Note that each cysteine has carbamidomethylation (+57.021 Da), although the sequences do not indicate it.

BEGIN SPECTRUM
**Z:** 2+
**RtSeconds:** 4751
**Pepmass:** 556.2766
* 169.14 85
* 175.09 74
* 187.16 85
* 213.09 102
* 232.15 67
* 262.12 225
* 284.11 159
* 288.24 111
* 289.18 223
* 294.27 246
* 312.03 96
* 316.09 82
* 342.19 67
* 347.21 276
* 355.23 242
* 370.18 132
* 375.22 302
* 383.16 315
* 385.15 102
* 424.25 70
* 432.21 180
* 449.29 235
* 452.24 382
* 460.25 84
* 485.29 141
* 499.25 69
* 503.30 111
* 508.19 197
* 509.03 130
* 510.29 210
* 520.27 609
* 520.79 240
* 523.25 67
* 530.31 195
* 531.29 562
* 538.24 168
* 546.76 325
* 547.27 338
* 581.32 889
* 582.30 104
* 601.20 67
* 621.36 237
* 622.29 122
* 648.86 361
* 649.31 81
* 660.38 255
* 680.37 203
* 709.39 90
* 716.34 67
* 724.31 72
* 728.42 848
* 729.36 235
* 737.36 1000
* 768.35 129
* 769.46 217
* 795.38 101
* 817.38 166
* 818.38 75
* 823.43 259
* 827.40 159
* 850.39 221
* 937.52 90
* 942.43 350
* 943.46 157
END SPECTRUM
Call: GGFLGVEYGGR - almost certain, 99%
Chemical formula: C50H74N14O15 | Theoretical neutral mass: 1110.5458 Da | Mass error: -6.4 ppm | Matched intensity: 43% | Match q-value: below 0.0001 | From protein: PX domain-containing protein (AB1Y20_005822, A0AB34J425) | Location: 374-384
Labelled peaks: 175.09: y1; 232.15: y2; 262.12: b3; 289.18: y3; 347.21: a4; 375.22: b4; 432.21: b5; 452.24: y4; 499.25: y9^2; 503.30: a6; 531.29: b6; 547.27: p-H2O^2; 581.32: y5; 582.30: y5+i; 660.38: b7; 680.37: y6; 737.36: y7; 795.38: a8; 823.43: b8; 850.39: y8; 937.52: b10

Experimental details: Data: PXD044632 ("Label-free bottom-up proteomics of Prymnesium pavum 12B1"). This one is from Prymnesium parvum. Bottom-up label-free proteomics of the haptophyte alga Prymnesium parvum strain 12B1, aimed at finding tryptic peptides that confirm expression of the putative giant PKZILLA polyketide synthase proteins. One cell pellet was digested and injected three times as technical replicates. The sample: strain: 12B1; material: lyophilized cell pellet; extract: tryptic peptides (urea/SDS lysate). Enzymatic digestion was performed using trypsin. Instrument = Orbitrap Fusion; fragmentation = CID. Low-resolution MS/MS; allow 0.5 m/z on fragment masses.